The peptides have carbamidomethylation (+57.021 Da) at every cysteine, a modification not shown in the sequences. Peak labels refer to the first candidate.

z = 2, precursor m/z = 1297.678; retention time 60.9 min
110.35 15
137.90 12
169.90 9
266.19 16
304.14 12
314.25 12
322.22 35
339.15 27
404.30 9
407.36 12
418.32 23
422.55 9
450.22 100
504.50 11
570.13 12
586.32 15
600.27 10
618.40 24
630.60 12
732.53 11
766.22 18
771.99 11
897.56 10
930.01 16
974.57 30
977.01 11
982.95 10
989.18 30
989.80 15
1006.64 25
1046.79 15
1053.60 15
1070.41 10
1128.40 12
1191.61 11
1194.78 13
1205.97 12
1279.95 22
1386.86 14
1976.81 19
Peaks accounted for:
y4	418.32
y6	630.60
y18(2+)	989.18
y22(2+)	1205.97
b3	322.22
b4	450.22
b6	618.40
b11	1191.61
b18(2+)	982.95
y13-NH3	1386.86
b3-H2O	304.14
b6-H2O	600.27
Interpretation: AIHQPAPPYTDQSTESQILVTGIK (prob. 90%)
PTMs: none; Molecular formula: C115H184N30O38; Matched intensity: 42%; Cleavages seen: 7 of 23; From protein: ATP synthase subunit beta (atpD, A0A1S1P256); Location: 119-142; Organism: Methylorubrum extorquens; Observed mass: 2593.341 Da

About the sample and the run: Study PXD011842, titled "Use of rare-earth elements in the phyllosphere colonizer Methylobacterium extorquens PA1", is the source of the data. The specimen is from Methylorubrum extorquens PA1. Experimental condition: strain: PA1; material: bacterial cells; setting: in planta (Arabidopsis thaliana phyllosphere). The protein sample was treated with trypsin for digestion. Instrument and fragmentation method: Orbitrap Fusion, HCD. MS2 resolution: low (0.5 m/z tolerance).